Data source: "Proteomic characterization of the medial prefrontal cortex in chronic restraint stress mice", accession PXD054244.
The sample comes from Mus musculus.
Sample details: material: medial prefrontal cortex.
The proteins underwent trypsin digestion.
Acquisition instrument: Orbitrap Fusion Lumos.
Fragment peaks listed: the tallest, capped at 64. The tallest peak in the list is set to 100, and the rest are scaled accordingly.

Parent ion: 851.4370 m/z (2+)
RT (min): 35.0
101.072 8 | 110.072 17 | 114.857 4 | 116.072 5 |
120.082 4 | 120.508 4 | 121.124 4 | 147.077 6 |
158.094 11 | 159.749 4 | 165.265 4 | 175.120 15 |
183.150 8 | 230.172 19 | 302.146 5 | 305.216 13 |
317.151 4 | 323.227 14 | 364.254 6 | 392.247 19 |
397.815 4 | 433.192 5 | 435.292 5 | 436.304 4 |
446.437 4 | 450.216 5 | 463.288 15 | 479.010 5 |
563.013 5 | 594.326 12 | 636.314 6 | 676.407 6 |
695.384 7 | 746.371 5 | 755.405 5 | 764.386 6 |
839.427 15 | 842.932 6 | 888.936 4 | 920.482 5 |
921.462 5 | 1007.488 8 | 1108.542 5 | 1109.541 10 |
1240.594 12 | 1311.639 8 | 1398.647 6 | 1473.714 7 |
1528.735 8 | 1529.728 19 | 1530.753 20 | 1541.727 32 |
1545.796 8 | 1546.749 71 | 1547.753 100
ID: (tmtpro)-SAMTSGVQSVMGSR (prob. 0.99)
Bond coverage: 8 of 13; From protein: Perilipin-3 (Plin3, Q9DBG5); Position in protein: 171-184; Observed mass: 1700.859 Da; Order taken from the database: S5-G6, V7-Q8, S9-V10, M11-S13
Fragment assignments:
  175.120 y1+
  450.216 y4+
  636.314 y6+
  1007.488 y10+
  1108.542 y11+
  392.247 b1+
  463.288 b2+
  594.326 b3+
  839.427 b6+
  158.094 y1-NH3+
  302.146 y3-NH3+
  433.192 y4-NH3+
  746.371 y7-H2O+
  920.482 b7-H2O+
  364.254 a1+
  435.292 a2+
  842.932 precursor-NH3++
  101.072 immonium Q
  305.216 intact tag